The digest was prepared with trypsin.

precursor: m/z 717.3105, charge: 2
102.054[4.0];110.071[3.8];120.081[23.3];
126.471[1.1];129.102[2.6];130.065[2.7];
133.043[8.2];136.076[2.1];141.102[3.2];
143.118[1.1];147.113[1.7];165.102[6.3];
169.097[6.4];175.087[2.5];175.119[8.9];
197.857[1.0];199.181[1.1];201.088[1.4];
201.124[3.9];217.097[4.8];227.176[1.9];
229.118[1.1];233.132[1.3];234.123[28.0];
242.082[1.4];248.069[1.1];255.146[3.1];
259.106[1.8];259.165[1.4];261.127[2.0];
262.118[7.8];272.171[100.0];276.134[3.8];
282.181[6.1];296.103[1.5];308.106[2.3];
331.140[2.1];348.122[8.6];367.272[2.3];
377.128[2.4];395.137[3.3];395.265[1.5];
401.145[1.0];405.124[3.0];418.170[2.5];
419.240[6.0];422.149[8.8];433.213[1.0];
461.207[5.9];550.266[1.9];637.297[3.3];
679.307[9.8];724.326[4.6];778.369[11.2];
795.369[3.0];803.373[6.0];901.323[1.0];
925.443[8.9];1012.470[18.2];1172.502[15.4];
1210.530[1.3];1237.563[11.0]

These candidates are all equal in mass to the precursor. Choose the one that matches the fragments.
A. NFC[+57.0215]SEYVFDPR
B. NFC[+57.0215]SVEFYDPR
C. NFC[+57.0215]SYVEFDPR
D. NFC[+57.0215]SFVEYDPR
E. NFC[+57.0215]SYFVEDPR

(D)
For the b and y ions, the match counts are 7 for A, 8 for B, 7 for C, 10 for D and 7 for E.

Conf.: 0.99
What each peak is:
y1 +R 175.119
y2 +P 272.171
y4 +YD 550.266
y5 +E 679.307
y6 +V 778.369
y7 +F 925.443
y8 +S 1012.470
y9 +C[+57.0215] 1172.502
b2 +NF 262.118
b3 +C[+57.0215] 422.149
y2-NH3 255.146
b3-NH3 405.124
a2 234.123
internal VE-CO 201.124
internal VE 229.118
internal C[+57.0215]S 248.069
internal FC[+57.0215] 308.106
internal FC[+57.0215]S-H2O 377.128
internal FC[+57.0215]S 395.137
immonium E 102.054
immonium F 120.081
immonium C(cam) 133.043
immonium Y 136.076
Probably mixed in: AEM[+15.9949]IIPASDISEHISTAGTEASGTSNMK (4+), giving y1 147.113, b2 201.088, b3 348.122, b4 461.207, y6 637.297, y7 724.326, y8 795.369